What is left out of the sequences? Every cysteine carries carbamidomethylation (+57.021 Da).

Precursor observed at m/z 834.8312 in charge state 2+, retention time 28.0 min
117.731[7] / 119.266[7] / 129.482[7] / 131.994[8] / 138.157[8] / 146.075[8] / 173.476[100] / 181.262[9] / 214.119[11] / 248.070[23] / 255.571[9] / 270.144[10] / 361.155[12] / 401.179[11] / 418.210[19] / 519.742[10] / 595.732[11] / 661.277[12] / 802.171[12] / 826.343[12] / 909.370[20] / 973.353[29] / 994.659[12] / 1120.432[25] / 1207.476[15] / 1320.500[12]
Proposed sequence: SCLTSFGGM[+15.9949]DM[+15.9949]TSDK (high)
Elemental formula: C65H105N17O28S3
Theoretical neutral mass: 1667.6477 Da
Explained intensity: 35%
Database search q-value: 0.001
Species: Schizosaccharomyces japonicus
Observed mass: 1667.648 Da
Stretches of unproven order: S1-C2, G7-T12, S13-K15
What each peak is:
973.353: y9
1120.432: y10
248.070: b2
909.370: y9-CH4SO
1207.476: y11
361.155: b3
1320.500: b12
595.732: y11-NH3++

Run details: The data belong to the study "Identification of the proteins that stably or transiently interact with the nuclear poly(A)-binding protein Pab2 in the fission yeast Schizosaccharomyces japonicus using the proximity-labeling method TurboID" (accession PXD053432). Origin (species): Schizosaccharomyces japonicus. Cells lysed in RIPA buffer; biotinylated proteins captured on streptavidin beads, trypsin-digested, desalted on SOLAµ plates; label-free nanoLC-MS/MS (Easy-nLC 1200, 60-min C18 gradient) on Orbitrap Fusion; MaxQuant search. Sample details: material: vegetative cells; genotype: Pab2-TurboID fusion; treatment: bait: Pab2-TurboID proximity labeling; extract: streptavidin enrichment of biotinylated proteins. The digestion used trypsin. Fragmentation: HCD; instrument: Orbitrap Fusion.